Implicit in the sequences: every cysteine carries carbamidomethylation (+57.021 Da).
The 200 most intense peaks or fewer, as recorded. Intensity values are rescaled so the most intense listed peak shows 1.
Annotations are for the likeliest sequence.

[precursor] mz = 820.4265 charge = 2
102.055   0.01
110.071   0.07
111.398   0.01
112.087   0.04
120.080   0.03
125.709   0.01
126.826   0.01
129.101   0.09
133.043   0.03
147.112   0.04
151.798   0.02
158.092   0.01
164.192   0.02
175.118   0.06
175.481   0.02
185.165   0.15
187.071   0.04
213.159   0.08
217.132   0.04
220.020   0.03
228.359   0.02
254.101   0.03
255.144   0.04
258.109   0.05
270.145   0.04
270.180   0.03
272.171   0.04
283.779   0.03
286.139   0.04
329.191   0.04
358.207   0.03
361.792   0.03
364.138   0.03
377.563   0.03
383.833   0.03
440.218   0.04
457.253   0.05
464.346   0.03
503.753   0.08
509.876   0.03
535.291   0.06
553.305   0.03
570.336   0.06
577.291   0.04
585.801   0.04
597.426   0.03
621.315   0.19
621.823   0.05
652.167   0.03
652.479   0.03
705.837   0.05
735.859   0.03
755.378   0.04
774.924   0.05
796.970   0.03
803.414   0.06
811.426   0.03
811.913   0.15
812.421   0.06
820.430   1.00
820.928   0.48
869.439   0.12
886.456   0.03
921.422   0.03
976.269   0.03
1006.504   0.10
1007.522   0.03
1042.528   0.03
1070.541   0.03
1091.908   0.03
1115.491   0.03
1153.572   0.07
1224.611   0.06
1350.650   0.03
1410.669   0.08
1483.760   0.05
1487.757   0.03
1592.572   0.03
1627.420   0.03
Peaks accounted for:
175.118: y1 +R
272.171: y2 +P
329.191: y3 +G
457.253: y4 +Q
570.336: y5 +L
886.456: y7 +CR
585.801: y9++ +FH
621.315: y10++ +A
213.159: b2 +LV
270.180: b3 +G
158.092: y1-NH3
255.144: y2-NH3
440.218: y4-NH3
553.305: y5-NH3
869.439: y7-NH3
1006.504: y8-NH3
503.753: y8-NH3++
1153.572: y9-NH3
577.291: y9-NH3++
1224.611: y10-NH3
1410.669: y12-NH3
705.837: y12-NH3++
755.378: y13-NH3++
1350.650: b12-H2O
185.165: a2
811.426: precursor-H2O++
811.913: precursor-NH3++
820.430: precursor++
187.071: GE internal
258.109: GEA internal
286.139: VGE internal
102.055: imm. E
110.071: imm. H
112.087: imm. R-NH3
120.080: imm. F
133.043: imm. C(cam)
812.421: precursor-NH3++ 13C
820.928: precursor++ 13C
Possible peptides:
1. LVGEAFHCRLQGPR, probability 0.99
Modified residues: only the fixed ones; Molecular formula: C71H114N24O19S; Calculated mass: 1638.8413 Da; Precursor mass error: -1.7 ppm; Bond coverage: 10 of 13; Precursor neutral mass: 1638.838 Da

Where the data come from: Sample details: run type: standard. The technique used to fragment the peptides was HCD. These are synthetic peptides, not a digest.